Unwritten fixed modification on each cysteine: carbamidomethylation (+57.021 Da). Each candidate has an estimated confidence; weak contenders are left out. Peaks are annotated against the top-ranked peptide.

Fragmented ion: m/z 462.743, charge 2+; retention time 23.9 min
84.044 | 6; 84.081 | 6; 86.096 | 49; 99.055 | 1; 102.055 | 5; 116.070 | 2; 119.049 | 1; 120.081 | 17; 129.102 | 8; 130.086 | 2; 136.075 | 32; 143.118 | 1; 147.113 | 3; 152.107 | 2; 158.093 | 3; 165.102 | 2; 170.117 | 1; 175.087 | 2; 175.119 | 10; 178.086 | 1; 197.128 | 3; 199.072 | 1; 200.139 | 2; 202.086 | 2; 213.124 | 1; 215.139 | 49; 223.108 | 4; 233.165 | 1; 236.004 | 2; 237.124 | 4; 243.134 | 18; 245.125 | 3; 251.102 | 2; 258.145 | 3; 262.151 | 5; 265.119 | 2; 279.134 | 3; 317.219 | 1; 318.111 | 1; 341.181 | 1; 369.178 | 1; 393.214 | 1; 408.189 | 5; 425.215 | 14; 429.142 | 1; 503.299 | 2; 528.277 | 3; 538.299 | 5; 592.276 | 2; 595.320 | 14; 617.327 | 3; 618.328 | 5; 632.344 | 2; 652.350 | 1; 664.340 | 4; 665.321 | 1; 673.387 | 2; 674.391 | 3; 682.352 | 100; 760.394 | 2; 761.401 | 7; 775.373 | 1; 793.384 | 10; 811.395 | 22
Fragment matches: 84.044 imm. E-H2O; 86.096 imm. L/I; 102.055 imm. E; 136.075 imm. Y; 158.093 y1-NH3; 175.119 y1; 215.139 a2; 223.108 int(YS-CO); 243.134 b2; 245.125 y2-NH3; 251.102 int(YS); 258.145 int(SGL); 262.151 y2; 369.178 b4-H2O; 408.189 y3-NH3; 425.215 y3; 538.299 y4; 595.320 y5; 664.340 y6-H2O; 665.321 y6-NH3; 682.352 y6; 793.384 y7-H2O; 811.395 y7
Possible identities: {"LESGLYSR": "confident, 99%"}
Monoisotopic mass: 923.4712 Da
Intensity explained: 77%
From protein: AAA+ ATPase domain-containing protein (KIW84_050337, A0A9D5A987)
Position in protein: 562-569

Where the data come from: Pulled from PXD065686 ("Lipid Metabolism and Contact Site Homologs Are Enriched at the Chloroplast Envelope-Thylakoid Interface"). Material from Lathyrus oleraceus was analysed. Conditions of this sample: material: chloroplast membrane fraction; extract: sucrose gradient membrane fraction, in-gel tryptic digest. Peptides were generated by digestion with trypsin. The measurements were made on Orbitrap Eclipse.